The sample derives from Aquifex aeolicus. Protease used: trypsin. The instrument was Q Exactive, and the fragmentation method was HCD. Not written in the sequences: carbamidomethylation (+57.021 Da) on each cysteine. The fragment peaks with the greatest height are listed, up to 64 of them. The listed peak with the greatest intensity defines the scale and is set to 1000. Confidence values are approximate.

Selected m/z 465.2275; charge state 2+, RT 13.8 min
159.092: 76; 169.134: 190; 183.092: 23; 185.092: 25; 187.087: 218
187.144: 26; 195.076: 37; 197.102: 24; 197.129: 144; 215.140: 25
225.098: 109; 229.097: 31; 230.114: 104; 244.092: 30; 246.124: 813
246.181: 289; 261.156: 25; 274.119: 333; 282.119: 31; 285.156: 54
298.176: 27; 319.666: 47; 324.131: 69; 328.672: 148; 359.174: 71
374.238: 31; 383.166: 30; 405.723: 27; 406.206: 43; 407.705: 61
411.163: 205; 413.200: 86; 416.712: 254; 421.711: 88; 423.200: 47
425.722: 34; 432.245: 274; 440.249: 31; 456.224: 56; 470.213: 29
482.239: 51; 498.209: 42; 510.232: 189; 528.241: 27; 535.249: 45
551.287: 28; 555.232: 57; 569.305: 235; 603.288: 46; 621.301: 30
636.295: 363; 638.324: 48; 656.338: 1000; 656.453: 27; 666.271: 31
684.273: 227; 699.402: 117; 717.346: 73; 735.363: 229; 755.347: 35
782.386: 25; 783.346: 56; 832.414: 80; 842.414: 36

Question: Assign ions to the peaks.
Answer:
y2 +VK: 246.181
y4 +GE: 432.245
y5 +H: 569.305
y5(2+): 285.156
y6 +S: 656.338
y6(2+): 328.672
y7 +W: 842.414
y7(2+): 421.711
b2 +SW: 274.119
b4 +SH: 498.209
b5 +G: 555.232
b6 +E: 684.273
b7 +V: 783.346
y5-18: 551.287
y6-18: 638.324
y6-18(2+): 319.666
y7-17(2+): 413.200
b6-18: 666.271
b7-18(2+): 383.166
a2: 246.124
a4: 470.213
a7: 755.347
precursor-18(2+): 456.224
internal SH-28: 197.102
internal SH: 225.098
internal SHG: 282.119
internal HGE: 324.131
internal SHGE: 411.163
internal HGEV: 423.200
imm(W): 159.092

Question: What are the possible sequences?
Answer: SWSHGEVK
Assignment confidence: very high
Lower-ranked matches: nothing close

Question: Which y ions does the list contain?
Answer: y2, y4, y5, y6 and y7.

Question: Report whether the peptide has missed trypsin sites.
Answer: It has none.

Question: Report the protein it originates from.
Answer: DNA-directed RNA polymerase subunit beta' (rpoC, O67763), residues 26 to 33.